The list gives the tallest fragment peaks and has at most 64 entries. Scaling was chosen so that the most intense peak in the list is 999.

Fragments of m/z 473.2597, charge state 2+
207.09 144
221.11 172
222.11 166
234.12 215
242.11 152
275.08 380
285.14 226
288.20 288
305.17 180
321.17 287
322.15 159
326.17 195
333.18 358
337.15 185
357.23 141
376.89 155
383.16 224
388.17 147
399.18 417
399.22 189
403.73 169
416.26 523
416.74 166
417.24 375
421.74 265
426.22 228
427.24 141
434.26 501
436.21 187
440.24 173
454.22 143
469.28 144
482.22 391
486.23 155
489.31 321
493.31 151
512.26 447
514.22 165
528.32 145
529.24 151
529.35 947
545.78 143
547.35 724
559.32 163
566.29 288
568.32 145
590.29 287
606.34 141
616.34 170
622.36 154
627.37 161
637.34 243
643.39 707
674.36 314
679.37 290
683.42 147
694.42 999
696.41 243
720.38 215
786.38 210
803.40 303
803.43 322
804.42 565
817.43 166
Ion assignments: y3 at 321.17 | b3 at 399.18 | y4-NH3 at 417.24 | y4 at 434.26 | b4 at 512.26 | y5 at 547.35 | y6 at 694.42
Match: [Carbamidomethyl]-GHFLLSSK
Certainty: 45%
Lower-ranked matches: other (55%)
Precursor neutral mass: 944.505 Da

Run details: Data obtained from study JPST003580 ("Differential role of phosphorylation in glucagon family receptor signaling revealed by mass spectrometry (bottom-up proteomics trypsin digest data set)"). The specimen is from Homo sapiens. Experimental condition: strain: FreeStyle 293-F; material: cells; treatment: vehicle (DMSO); time: 10 min. The proteins underwent trypsin digestion.